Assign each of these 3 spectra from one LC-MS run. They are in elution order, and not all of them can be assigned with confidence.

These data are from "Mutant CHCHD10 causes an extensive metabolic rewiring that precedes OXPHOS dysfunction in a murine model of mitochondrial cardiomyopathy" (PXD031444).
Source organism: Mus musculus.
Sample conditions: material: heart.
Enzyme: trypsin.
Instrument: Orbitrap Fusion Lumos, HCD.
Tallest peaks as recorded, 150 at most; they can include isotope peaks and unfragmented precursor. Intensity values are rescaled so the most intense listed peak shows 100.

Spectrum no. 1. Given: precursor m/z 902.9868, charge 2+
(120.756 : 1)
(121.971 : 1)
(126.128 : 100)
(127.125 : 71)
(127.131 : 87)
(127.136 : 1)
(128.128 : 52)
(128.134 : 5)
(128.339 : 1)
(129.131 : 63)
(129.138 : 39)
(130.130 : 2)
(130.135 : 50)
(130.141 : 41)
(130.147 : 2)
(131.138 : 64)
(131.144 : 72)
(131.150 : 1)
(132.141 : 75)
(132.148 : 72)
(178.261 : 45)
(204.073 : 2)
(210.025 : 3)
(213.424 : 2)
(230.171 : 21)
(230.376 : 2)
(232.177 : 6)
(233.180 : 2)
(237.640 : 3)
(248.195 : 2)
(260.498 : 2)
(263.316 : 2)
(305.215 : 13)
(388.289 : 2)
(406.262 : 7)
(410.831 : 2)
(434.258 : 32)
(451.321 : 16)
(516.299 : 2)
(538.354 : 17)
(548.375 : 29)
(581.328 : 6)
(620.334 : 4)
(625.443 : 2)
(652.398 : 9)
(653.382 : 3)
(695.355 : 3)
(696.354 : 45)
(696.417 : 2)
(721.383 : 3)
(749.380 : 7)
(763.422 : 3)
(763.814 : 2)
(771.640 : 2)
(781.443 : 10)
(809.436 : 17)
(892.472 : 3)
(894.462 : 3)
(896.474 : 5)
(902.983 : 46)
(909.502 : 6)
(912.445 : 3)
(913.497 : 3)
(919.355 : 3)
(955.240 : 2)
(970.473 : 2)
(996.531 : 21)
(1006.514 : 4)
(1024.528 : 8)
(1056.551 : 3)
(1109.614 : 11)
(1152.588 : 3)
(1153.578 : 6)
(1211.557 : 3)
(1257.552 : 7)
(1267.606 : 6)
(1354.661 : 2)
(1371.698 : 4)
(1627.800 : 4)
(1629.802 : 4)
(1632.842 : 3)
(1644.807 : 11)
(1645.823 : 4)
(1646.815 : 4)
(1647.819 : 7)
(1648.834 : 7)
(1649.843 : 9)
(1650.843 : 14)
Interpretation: [+304.2071]-EFDISQQN[+0.9840]SK[+304.2071]
Confidence: medium, 75%
Not ruled out: [+304.2071]-EFDISQQ[+0.9840]NSK[+304.2071] [very low, 25%]
Peaks accounted for for the first candidate: 126.128 is tag reporter, 127.131 is tag reporter, 132.141 is tag reporter, 131.144 is tag reporter, 132.148 is tag reporter, 127.125 is tag reporter, 131.138 is tag reporter, 129.131 is tag reporter, 128.128 is tag reporter, 130.135 is tag reporter, 902.983 is parent++, 696.354 is b3+, 130.141 is tag reporter, 129.138 is tag reporter, 434.258 is b1+, 996.531 is y6+, 809.436 is b4+, 538.354 is y2+, 451.321 is y1+, 305.215 is whole tag, 1109.614 is y7+, 781.443 is y4+, 1024.528 is b6+, 406.262 is a1+, 581.328 is b2+, 1267.606 is b8+, 909.502 is y5+, 896.474 is b5+, 128.134 is tag reporter, 1371.698 is y9+, 1006.514 is b6-H2O+, 892.472 is y5-NH3+, 1152.588 is b7+, 653.382 is y3+, 894.462 is parent-NH3++, 763.422 is y4-H2O+, 130.130 is tag reporter, 1354.661 is b9+, 130.147 is tag reporter, 131.150 is tag reporter, 127.136 is tag reporter

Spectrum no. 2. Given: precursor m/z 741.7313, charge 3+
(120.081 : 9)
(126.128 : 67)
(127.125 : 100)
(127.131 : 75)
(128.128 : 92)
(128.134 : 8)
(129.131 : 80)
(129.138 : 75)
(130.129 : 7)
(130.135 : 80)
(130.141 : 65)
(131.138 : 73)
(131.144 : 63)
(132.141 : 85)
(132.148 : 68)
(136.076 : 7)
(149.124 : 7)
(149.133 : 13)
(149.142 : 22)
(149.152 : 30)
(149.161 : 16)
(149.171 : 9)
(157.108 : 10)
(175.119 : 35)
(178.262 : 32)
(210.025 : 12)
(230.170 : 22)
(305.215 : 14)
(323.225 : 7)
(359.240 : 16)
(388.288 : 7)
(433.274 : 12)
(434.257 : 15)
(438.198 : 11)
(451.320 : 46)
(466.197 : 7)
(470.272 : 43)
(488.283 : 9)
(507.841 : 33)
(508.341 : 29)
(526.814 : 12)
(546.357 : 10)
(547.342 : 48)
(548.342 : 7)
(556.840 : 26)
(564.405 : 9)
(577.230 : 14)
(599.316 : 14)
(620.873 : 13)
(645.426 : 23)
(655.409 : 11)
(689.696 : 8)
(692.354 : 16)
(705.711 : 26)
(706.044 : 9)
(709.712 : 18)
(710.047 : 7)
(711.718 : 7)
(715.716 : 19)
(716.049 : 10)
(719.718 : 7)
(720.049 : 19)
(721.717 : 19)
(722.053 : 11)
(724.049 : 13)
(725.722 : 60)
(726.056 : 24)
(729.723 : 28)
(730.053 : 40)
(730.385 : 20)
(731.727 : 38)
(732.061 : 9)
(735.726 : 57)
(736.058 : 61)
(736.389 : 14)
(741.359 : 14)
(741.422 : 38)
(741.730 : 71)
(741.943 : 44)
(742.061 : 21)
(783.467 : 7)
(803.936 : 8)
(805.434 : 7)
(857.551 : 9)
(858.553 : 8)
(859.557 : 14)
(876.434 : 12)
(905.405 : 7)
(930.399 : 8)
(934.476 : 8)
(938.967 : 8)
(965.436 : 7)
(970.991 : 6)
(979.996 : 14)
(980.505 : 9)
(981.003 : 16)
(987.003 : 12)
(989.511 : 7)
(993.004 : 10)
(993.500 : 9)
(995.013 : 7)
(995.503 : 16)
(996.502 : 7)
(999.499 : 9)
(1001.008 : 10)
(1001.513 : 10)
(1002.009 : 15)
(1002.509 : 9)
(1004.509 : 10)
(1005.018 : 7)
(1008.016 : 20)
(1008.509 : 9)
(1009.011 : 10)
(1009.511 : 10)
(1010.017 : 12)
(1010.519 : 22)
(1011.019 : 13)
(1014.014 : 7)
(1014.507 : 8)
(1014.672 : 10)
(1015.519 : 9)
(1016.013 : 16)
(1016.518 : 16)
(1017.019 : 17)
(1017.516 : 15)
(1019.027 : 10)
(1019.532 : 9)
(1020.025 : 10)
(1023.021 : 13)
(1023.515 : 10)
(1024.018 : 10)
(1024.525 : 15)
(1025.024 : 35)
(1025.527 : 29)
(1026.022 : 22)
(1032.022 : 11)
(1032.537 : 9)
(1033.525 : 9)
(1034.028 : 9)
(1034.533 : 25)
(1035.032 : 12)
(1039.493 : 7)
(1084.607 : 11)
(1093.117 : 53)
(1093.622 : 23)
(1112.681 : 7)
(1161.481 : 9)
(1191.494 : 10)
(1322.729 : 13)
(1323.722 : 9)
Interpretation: [+304.2071]-QLVPVRDQSLQEELAR with a calcium ion in place of two protons (+37.947 Da) (unlocalised)
Confidence: fairly high, 90%
Peaks accounted for: 127.125 is tag reporter, 128.128 is tag reporter, 132.141 is tag reporter, 130.135 is tag reporter, 129.131 is tag reporter, 127.131 is tag reporter, 129.138 is tag reporter, 131.138 is tag reporter, 741.730 is parent+++, 132.148 is tag reporter, 126.128 is tag reporter, 130.141 is tag reporter, 131.144 is tag reporter, 736.058 is parent-H2O+++ isotope, 735.726 is parent-H2O+++, 470.272 is y4-H2O+, 1025.024 is b15++, 175.119 is y1+, 1025.527 is b15++ isotope, 556.840 is b7++, 645.426 is b3+, 1026.022 is b15++ 2nd isotope, 742.061 is parent+++ isotope, 981.003 is b14-NH3++, 359.240 is y3+, 305.215 is whole tag, 736.389 is parent-H2O+++ 2nd isotope, 620.873 is b8++, 433.274 is b1+, 546.357 is b2+, 157.108 is y1-H2O+, 488.283 is y4+, 128.134 is tag reporter, 1112.681 is b7+, 965.436 is y8-H2O+, 989.511 is b14++, 130.129 is tag reporter

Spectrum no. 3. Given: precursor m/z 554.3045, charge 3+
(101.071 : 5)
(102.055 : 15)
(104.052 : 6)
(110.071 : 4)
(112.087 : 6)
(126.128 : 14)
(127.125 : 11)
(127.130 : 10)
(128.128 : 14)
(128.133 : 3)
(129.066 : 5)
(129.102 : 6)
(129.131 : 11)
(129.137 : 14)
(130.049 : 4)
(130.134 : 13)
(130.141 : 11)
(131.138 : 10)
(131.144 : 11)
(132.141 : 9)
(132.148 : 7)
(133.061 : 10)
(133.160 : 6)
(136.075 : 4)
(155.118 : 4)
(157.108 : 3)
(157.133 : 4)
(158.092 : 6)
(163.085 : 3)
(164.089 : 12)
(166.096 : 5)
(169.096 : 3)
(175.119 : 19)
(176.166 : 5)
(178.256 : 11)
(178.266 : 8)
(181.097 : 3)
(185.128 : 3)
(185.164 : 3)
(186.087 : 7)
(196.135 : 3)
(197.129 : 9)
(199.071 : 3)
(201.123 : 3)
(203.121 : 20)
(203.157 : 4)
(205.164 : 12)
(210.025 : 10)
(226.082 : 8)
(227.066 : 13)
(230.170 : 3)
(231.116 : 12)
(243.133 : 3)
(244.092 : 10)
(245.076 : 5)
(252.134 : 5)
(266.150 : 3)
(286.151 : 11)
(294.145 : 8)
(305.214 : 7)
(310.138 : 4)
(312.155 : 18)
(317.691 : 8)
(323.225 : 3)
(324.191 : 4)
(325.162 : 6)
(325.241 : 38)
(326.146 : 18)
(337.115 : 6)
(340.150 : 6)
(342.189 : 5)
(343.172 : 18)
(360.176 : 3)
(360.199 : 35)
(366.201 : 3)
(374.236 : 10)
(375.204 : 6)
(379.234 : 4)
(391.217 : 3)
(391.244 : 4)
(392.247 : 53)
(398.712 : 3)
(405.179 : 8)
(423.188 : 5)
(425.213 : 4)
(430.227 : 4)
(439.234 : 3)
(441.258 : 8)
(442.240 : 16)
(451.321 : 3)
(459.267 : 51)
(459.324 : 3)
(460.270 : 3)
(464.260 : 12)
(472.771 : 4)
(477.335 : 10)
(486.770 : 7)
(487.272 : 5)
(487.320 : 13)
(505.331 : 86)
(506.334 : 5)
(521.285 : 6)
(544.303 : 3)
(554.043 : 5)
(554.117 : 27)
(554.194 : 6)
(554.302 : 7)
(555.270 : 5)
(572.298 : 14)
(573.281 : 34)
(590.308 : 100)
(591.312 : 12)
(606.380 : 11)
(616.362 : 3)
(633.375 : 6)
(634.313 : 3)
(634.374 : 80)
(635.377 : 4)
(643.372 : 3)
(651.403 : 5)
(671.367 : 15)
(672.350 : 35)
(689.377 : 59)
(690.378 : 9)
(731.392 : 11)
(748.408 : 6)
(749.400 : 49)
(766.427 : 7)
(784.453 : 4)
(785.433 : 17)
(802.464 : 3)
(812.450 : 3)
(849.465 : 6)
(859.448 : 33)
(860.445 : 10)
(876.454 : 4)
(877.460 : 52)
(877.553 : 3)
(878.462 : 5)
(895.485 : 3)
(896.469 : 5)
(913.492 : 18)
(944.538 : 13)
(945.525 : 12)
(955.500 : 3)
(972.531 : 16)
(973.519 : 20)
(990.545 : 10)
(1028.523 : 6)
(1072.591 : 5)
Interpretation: no reliable match